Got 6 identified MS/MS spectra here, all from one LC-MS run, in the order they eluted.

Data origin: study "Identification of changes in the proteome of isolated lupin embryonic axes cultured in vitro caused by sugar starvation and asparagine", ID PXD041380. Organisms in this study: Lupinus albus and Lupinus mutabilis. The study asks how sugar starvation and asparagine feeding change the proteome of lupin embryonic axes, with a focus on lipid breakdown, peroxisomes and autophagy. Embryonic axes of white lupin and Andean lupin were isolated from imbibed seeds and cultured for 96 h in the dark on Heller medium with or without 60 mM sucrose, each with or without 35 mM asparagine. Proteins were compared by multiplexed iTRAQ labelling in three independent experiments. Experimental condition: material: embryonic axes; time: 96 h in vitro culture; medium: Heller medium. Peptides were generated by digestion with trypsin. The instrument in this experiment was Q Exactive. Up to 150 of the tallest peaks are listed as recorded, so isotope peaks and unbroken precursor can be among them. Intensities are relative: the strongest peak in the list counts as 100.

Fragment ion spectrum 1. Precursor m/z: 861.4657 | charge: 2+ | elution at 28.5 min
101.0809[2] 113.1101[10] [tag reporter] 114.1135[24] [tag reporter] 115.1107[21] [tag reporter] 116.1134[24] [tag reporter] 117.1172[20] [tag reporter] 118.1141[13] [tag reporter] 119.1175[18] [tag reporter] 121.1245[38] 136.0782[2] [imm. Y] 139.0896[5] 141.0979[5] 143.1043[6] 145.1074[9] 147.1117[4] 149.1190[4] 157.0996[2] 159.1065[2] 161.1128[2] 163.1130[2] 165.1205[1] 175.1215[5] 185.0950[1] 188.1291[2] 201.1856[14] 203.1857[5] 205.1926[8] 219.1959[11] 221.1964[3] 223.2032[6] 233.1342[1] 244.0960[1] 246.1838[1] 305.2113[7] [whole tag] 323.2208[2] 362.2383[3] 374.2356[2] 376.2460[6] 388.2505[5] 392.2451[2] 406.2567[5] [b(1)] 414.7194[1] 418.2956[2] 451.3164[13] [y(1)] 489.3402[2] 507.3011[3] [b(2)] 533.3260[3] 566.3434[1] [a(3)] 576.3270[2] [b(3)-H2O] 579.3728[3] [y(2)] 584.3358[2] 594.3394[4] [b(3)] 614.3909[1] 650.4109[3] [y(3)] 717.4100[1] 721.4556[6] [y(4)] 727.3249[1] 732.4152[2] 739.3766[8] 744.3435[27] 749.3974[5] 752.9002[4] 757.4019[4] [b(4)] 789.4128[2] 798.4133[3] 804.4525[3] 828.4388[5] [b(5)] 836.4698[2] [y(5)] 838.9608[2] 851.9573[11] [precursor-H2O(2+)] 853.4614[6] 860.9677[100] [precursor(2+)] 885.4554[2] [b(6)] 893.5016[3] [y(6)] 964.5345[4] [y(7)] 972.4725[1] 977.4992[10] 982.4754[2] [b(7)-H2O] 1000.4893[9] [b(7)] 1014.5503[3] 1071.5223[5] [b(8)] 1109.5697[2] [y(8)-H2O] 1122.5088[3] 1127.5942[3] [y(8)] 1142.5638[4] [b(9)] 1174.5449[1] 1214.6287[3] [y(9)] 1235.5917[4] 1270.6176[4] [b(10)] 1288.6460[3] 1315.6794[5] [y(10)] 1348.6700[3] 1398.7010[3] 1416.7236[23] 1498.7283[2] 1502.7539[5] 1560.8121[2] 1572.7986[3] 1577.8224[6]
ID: [iTRAQ8plex]-TTSYAGDAAQK[iTRAQ8plex] at M+1
Certainty: near certain, 99%
Modifications: an iTRAQ 8-plex tag on the N-terminus and an iTRAQ 8-plex tag on K11; Formula: C60[13C]14H121N19[15N]2O25; Matched intensity: 53%; Bond coverage: 10 of 10; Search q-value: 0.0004; Protein match: Uncharacterized protein (LLUT_LOCUS31297, A0AAV1Y8P5); Measured neutral mass: 1720.917 Da (M+1 peak)

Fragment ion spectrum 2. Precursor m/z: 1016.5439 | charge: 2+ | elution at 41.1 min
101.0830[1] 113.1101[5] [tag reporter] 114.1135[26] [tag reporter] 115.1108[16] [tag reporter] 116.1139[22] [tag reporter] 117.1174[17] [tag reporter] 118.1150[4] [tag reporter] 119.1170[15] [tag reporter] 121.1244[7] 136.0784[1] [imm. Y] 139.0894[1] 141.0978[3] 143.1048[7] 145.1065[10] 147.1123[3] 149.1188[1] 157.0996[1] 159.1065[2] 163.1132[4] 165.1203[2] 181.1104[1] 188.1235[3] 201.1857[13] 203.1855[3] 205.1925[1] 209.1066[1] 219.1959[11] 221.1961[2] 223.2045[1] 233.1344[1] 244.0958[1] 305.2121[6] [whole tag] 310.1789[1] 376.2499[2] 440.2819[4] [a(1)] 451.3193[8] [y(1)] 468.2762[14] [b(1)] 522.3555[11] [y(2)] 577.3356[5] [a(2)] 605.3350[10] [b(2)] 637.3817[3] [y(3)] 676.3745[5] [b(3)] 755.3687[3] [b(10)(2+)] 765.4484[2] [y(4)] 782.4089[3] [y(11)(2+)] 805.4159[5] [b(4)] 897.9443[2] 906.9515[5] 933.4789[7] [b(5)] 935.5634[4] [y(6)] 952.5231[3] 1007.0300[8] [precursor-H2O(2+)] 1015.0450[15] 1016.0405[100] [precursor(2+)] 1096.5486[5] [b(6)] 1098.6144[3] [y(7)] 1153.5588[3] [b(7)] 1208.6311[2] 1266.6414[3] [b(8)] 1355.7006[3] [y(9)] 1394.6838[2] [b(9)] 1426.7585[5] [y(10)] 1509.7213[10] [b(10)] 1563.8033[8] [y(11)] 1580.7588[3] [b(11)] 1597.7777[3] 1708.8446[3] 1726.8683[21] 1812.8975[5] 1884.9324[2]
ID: [iTRAQ8plex]-YHAEQYGLQDAK[iTRAQ8plex] at M+1
Certainty: near certain, 99%
Modifications: an iTRAQ 8-plex tag on the N-terminus and an iTRAQ 8-plex tag on K12; Formula: C77[13C]14H139N23[15N]2O27; Matched intensity: 71%; Bond coverage: 11 of 11; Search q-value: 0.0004; Protein match: ubiquitinyl hydrolase 1 (Lalb_Chr10g0105751, A0A6A4PWX2); Measured neutral mass: 2031.073 Da (M+1 peak)

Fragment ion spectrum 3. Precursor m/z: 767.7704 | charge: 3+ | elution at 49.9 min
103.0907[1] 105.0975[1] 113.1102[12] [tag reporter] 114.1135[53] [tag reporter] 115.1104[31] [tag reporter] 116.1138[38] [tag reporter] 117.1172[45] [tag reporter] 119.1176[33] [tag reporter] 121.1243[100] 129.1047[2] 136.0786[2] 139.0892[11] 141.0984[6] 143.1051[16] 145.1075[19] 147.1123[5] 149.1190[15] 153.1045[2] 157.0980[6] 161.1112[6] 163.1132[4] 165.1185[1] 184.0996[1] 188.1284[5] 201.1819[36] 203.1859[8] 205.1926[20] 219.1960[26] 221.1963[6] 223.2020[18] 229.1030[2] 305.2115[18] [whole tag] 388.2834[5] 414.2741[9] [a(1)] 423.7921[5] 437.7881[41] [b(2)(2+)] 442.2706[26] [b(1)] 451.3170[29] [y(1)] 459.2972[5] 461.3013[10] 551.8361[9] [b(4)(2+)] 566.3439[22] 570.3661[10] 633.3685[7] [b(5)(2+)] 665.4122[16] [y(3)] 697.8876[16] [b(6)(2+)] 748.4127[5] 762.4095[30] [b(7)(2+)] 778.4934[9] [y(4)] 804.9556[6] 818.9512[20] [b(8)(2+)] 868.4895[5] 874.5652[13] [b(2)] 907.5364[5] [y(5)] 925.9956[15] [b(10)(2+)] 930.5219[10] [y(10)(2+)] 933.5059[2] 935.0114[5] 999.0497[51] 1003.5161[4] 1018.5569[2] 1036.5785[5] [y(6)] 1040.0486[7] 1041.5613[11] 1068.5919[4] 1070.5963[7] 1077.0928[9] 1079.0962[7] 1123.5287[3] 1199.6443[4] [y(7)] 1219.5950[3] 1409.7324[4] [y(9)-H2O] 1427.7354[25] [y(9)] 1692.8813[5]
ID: [iTRAQ8plex]-HK[iTRAQ8plex]PMYEEIAE[Methyl]K[iTRAQ8plex]
Certainty: very likely, 90%
Modifications: an iTRAQ 8-plex tag on the N-terminus, an iTRAQ 8-plex tag on K2, methylation on E10 and an iTRAQ 8-plex tag on K11; Formula: C83[13C]21H169N24[15N]3O28S; Matched intensity: 51%; Bond coverage: 8 of 10; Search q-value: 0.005; Protein match: Adenosine kinase (LLUT_LOCUS10942, A0AAV1WLW0); Measured neutral mass: 2300.289 Da

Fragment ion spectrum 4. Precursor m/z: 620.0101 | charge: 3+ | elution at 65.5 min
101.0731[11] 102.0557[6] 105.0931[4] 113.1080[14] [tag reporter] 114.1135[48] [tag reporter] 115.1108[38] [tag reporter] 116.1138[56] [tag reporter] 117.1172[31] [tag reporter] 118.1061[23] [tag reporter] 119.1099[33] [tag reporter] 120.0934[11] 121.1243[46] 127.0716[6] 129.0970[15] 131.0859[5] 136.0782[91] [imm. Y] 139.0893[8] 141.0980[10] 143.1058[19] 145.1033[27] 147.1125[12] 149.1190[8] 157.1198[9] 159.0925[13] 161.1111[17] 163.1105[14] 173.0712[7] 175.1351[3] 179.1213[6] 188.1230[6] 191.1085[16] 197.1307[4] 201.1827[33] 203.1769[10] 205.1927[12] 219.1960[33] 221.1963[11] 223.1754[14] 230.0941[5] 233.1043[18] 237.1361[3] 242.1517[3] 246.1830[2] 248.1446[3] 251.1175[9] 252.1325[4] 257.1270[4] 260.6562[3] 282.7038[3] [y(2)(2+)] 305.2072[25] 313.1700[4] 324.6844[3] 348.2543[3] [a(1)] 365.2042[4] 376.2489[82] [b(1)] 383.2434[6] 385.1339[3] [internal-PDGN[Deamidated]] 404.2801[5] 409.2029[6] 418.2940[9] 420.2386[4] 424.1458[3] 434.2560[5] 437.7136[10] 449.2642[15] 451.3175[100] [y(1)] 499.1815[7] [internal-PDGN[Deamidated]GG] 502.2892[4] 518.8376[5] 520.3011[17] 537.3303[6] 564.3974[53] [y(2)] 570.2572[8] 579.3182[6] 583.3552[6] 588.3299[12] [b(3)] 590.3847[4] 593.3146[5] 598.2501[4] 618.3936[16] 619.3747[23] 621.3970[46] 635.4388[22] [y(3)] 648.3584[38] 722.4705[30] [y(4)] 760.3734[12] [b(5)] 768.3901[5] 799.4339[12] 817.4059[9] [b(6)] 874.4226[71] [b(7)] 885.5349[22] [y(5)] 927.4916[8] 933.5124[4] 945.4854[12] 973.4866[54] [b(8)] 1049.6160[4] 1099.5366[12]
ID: [iTRAQ8plex]-APDGN[Deamidated]GGVYSALK[iTRAQ8plex]
Certainty: near certain, 98%
Modifications: an iTRAQ 8-plex tag on the N-terminus, deamidation on N5 and an iTRAQ 8-plex tag on K13; Formula: C68[13C]14H132N20[15N]2O26; Matched intensity: 51%; Bond coverage: 10 of 12; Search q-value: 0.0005; Measured neutral mass: 1857.008 Da

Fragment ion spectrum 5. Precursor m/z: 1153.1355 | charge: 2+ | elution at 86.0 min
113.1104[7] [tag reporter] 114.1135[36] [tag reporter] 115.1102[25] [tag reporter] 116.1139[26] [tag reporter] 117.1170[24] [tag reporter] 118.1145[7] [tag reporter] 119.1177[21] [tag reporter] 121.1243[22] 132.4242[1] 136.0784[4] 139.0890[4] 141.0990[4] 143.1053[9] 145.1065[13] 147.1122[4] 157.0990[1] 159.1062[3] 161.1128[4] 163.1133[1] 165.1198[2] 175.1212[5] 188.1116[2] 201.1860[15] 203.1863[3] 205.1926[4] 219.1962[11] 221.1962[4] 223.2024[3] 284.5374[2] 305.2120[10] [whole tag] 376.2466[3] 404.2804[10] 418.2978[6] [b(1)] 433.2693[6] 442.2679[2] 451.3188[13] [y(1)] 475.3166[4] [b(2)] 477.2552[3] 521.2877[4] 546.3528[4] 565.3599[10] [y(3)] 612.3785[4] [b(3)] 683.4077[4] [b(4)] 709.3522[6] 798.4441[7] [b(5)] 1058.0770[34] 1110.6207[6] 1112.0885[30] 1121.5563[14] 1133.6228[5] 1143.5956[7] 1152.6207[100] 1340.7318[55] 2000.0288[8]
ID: [iTRAQ8plex]-LGHADLVEEVSLGDGGK[iTRAQ8plex] at M+1
Certainty: very likely, 85%
Close rivals: anything else - long shot, 15%
Modifications: an iTRAQ 8-plex tag on the N-terminus and an iTRAQ 8-plex tag on K17; Formula: C86[13C]14H166N26[15N]2O33; Matched intensity: 33%; Bond coverage: 7 of 16; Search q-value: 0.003; Measured neutral mass: 2304.256 Da (M+1 peak)

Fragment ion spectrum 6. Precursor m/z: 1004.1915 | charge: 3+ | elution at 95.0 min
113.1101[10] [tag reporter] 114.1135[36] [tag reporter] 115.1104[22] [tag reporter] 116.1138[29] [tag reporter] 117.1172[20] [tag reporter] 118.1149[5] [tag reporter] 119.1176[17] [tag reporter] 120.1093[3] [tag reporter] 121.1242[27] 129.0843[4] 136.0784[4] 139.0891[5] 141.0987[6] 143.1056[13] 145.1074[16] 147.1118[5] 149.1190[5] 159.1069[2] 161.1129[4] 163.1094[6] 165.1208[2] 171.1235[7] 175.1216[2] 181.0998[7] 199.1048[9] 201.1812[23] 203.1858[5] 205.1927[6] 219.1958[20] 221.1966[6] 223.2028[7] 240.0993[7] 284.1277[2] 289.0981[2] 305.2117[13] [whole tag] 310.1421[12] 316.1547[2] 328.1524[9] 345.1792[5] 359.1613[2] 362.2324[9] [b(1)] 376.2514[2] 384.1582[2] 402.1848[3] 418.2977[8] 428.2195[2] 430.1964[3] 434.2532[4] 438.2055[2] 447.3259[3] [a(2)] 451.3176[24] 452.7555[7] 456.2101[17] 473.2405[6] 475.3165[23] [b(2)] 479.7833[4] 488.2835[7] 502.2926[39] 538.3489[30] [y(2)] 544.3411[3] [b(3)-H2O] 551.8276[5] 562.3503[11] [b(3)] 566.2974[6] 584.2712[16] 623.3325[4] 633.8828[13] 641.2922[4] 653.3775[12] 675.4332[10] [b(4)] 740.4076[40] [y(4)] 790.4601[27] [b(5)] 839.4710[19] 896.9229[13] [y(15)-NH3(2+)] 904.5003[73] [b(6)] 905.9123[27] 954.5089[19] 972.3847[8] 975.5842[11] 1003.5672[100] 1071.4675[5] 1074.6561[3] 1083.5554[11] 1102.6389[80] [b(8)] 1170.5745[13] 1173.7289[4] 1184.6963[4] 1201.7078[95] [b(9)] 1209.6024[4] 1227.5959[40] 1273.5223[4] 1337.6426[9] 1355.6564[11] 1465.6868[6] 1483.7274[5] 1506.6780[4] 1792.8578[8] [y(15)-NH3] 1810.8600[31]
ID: [iTRAQ8plex]-GISLDNVVVPTDQQGAEGVSDSK[iTRAQ8plex]S
Certainty: very likely, 85%
Close rivals: anything else - long shot, 15%
Modifications: an iTRAQ 8-plex tag on the N-terminus and an iTRAQ 8-plex tag on K23; Formula: C113[13C]14H212N34[15N]2O47; Matched intensity: 43%; Bond coverage: 10 of 23; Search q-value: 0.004; Protein match: AIG1-type G domain-containing protein (LLUT_LOCUS30963, A0AAV1Y7G2); Measured neutral mass: 3009.553 Da